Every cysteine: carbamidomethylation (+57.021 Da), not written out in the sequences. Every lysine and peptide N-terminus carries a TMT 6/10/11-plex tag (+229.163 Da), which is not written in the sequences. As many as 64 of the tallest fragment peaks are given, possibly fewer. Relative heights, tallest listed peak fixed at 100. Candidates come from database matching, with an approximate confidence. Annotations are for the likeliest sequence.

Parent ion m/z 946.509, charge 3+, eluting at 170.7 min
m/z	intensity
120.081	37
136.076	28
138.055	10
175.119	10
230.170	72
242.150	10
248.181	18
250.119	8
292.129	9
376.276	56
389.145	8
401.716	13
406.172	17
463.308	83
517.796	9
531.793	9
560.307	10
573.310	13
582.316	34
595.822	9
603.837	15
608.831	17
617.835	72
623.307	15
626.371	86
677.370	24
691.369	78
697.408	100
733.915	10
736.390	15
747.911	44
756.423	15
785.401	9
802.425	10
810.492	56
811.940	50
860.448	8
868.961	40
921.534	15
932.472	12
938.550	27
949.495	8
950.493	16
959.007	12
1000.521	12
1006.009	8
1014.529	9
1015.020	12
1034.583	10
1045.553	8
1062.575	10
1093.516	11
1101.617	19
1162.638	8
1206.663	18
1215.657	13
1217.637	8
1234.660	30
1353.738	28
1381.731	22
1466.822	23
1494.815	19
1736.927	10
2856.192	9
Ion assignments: y1 at 376.276, y2 at 463.308, y3 at 626.371, y4 at 697.408, y5 at 810.492, y6 at 938.550, y7 at 1101.617, y8 at 1215.657, b5 at 802.425, b5^2+ at 401.716, b6 at 949.495, b7 at 1062.575, b7^2+ at 531.793, b8^2+ at 582.316, b9 at 1234.660, b9^2+ at 617.835, b10 at 1381.731, b10^2+ at 691.369, b11 at 1494.815, b11^2+ at 747.911, b12^2+ at 811.940, b13 at 1736.927, b13^2+ at 868.961, b14^2+ at 950.493, b15^2+ at 1014.529, b5-NH3 at 785.401, b6-NH3 at 932.472, b7-NH3 at 1045.553, b8-H2O^2+ at 573.310, b9-NH3 at 1217.637, b9-H2O^2+ at 608.831, b13-NH3^2+ at 860.448, b15-NH3^2+ at 1006.009, a7 at 1034.583, a9 at 1206.663, a10 at 1353.738, a11 at 1466.822, internal LQ at 242.150, internal YQ at 292.129, internal QNY at 406.172, imm(F) at 120.081, imm(Y) at 136.076, tag ion at 230.170
Proposed peptide: TGREEFLTAFLQNYQLAYSK (prob. 99%)
Modified residues: only the fixed ones; Molecular formula: C125[13C]8H203N29[15N]2O37; Monoisotopic mass: 2836.5165 Da; Explained intensity: 83%; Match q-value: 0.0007; Source protein: IgGFc-binding protein (FCGBP, Q9Y6R7); Location: 31-50

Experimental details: Organism of origin: Homo sapiens. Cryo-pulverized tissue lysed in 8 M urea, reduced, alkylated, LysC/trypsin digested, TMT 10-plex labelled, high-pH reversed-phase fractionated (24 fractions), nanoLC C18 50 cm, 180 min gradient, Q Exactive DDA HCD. Sample details: material: lung tissue; clinical group: never-smoker lung adenocarcinoma without EGFR or ALK alteration; extract: tryptic peptides, high-pH reversed-phase fraction, global proteome; fraction: 19. Proteolysis: trypsin. Acquisition details: instrument Q Exactive, fragmentation HCD.